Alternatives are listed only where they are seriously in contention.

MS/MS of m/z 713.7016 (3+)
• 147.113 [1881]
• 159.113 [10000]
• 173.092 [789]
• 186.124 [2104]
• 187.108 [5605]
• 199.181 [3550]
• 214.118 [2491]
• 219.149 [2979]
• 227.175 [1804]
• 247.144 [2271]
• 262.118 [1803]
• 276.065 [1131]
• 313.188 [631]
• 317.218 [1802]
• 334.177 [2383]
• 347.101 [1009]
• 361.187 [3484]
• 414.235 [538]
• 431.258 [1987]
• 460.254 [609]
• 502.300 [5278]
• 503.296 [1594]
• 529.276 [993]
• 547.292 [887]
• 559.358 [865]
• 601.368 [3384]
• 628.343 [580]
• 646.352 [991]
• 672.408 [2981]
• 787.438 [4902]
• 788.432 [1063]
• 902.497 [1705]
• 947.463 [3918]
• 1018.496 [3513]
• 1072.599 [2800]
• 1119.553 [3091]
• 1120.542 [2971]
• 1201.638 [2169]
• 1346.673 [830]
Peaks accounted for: y3^2 at 159.11 | b2 at 187.11 | y5 at 502.30 | y8 at 787.44 | y9 at 947.46 | y10 at 1018.50 | int(FVN) at 361.19 | y6 at 601.37 | y11 at 1119.55 | y7 at 672.41 | int(VF-CO) at 219.15 | int(VN) at 214.12 | b3 at 334.18 | int(VF) at 247.14 | int(VN-CO) at 186.12 | y4 at 431.26 | y1 at 147.11 | int(FGG) at 262.12 | y3 at 317.22 | int(C[Carbamidomethyl]D) at 276.07 | int(AC[Carbamidomethyl]D) at 347.10 | b5-H2O at 529.28 | b6 at 646.35 | b5 at 547.29 | y14 at 1346.67 | int(TA) at 173.09 | int(VNV) at 313.19 | int(VFVN) at 460.25 | b6-H2O at 628.34 | y4-NH3 at 414.24
Interpretation: SVFVNVFGGITAC[Carbamidomethyl]DAVANGIK (confidence 99%)
Mods: carbamidomethylation on C13 | Elemental formula: C95H151N25O29S | Calculated monoisotopic mass: 2138.0830 Da | Mass error: -0.0 ppm | Cleavages seen: 15 of 20 | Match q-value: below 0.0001 | Source protein: Succinate--CoA ligase [ADP-forming] subunit beta (sucC, A0AAD3X1V0) | Position in protein: 311-331 | Order taken from the database: S1-V2, V4-N5, G8-I10, G19-I20

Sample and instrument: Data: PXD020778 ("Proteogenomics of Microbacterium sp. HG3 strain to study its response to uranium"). Sample from Microbacterium sp. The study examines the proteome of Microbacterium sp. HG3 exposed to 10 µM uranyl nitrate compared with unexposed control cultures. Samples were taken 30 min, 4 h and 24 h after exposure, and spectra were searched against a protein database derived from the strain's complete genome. Sample details: strain: HG3. The proteins underwent trypsin digestion. Mass spectrometer: Q Exactive HF.